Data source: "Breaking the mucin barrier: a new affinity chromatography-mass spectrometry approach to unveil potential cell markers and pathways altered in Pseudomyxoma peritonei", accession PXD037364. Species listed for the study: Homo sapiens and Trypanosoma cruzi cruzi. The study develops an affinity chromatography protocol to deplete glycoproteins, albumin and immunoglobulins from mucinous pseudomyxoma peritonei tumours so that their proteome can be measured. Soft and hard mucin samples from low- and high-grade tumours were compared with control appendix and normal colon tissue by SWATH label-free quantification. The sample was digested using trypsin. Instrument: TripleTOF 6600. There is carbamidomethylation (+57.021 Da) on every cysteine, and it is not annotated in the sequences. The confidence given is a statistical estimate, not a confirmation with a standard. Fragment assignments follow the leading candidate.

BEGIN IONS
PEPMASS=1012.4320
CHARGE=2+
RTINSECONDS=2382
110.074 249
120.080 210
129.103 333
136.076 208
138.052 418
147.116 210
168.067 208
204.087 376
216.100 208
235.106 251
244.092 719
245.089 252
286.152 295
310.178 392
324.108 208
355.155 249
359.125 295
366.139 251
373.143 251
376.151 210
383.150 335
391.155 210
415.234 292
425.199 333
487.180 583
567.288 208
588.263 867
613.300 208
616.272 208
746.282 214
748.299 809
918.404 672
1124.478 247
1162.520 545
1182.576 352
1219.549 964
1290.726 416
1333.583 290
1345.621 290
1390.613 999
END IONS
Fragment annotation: y1+ +K = 147.116; y2+ +Y = 310.178; y3+ +D = 425.199; y4+ +Y = 588.263; y5+ +C = 748.299; y7+ +GL = 918.404; y9+ +PF = 1162.520; y10+ +G = 1219.549; y11+ +N = 1333.583; y12+ +G = 1390.613; b2+ +NE = 244.092; b3+ +D = 359.125; b4+ +Q = 487.180; y1-H2O+ = 129.103; a2+ = 216.100; internal PFGL = 415.234; immonium F = 120.080; immonium Y = 136.076
Top hit: NEDQFGNGPFGLCYDYK [confident]
Modifications: only the fixed ones; Molecular formula: C90H122N22O30S; Matched intensity: 60%; Protein match: Mucin-2 (MUC2, Q02817); Protein positions: 1367-1383; Precursor neutral mass: 2022.849 Da